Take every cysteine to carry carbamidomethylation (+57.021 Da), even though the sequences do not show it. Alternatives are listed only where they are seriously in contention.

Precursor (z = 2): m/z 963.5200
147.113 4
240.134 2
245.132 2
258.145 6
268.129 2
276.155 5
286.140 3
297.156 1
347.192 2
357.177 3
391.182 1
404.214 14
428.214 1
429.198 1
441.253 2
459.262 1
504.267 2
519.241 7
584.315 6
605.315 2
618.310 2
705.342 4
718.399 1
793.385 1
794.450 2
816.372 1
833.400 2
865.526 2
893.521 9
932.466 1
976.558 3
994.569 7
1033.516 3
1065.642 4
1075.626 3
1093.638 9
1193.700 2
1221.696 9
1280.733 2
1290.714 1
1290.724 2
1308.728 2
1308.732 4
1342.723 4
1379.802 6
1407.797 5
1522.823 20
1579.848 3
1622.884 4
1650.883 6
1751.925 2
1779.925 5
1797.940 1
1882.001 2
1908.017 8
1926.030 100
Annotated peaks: 147.113 y1+ | 258.145 a3+ | 268.129 b3-H2O+ | 276.155 y2+ | 286.140 b3+ | 347.192 y3+ | 357.177 b4+ | 404.214 y4+ | 428.214 b5+ | 519.241 y5+ | 584.315 b6+ | 618.310 y6+ | 705.342 y7+ | 794.450 b8+ | 816.372 y8-NH3+ | 833.400 y8+ | 865.526 a9+ | 893.521 b9+ | 932.466 y9+ | 976.558 b10-H2O+ | 994.569 b10+ | 1033.516 y10+ | 1065.642 a11+ | 1075.626 b11-H2O+ | 1093.638 b11+ | 1193.700 a12+ | 1221.696 b12+ | 1280.733 a13+ | 1290.714 b13-H2O+ | 1308.728 b13+ | 1342.723 y13+ | 1379.802 a14+ | 1407.797 b14+ | 1522.823 b15+ | 1579.848 b16+ | 1622.884 y16-H2O+ | 1650.883 b17+ | 1751.925 a18+ | 1779.925 b18+ | 1926.030 precursor+
Peptide call: [Acetyl]-ATAAARPLVTVQSVDGAEK 99%
Modifications: acetylation on the N-terminus
Elemental formula: C82H140N24O29
Calculated mass: 1925.0218 Da
Mass error: +1.9 ppm
Bonds covered: 15 of 18
Protein match: Large ribosomal subunit protein uL4 C-terminal domain-containing protein (LOC112275957, A9RI50)
Order not fixed by the main ion series: A1-A3, P7-L8

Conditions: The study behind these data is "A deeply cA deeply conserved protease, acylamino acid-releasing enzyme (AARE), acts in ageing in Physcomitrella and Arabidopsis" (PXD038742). The study examines the role of acylamino acid-releasing enzymes (AARE), proteases acting on oxidized proteins, in plant ageing in the moss Physcomitrella and in Arabidopsis. Proteomics here covers immunoprecipitations of Citrine-tagged PpAARE isoforms from Physcomitrella protonema to identify the tagged protein and its interaction partners, including other AARE isoforms. Experimental condition: organism: Physcomitrella patens. Proteolysis was carried out with trypsin. The instrument was Q Exactive.